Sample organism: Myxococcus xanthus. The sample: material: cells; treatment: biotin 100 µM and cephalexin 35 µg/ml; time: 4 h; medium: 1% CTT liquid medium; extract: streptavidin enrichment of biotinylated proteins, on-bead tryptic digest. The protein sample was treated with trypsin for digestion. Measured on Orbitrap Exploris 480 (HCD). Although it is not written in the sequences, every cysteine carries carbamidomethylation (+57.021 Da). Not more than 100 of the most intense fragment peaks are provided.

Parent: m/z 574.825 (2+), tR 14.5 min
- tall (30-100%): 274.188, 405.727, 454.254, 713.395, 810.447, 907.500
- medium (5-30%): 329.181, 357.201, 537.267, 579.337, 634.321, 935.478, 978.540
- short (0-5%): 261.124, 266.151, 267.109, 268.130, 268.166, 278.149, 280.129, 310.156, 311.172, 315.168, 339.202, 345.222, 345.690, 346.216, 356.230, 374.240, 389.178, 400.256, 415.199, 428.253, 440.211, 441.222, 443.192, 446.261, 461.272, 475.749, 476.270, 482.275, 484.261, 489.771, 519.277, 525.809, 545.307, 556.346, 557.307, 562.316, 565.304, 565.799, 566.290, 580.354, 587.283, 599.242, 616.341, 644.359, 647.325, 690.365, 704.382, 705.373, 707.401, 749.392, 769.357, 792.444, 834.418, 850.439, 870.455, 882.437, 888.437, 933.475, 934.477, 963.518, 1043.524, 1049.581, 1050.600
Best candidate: VAAPPPAGVDVR - high
Modifications: none; Molecular formula: C51H85N15O15; Theoretical neutral mass: 1147.6350 Da; Observed mass: 1147.635 Da
Labelled peaks: y2 at 274.188 | y5 at 545.307 | y6 at 616.341 | y7 at 713.395 | y7(2+) at 357.201 | y8 at 810.447 | y8(2+) at 405.727 | y9 at 907.500 | y9(2+) at 454.254 | y10 at 978.540 | y10(2+) at 489.771 | y11 at 1049.581 | b4 at 339.202 | y8-18 at 792.444 | internal APP at 266.151 | internal PAGVD at 440.211 | internal PPAGVD at 537.267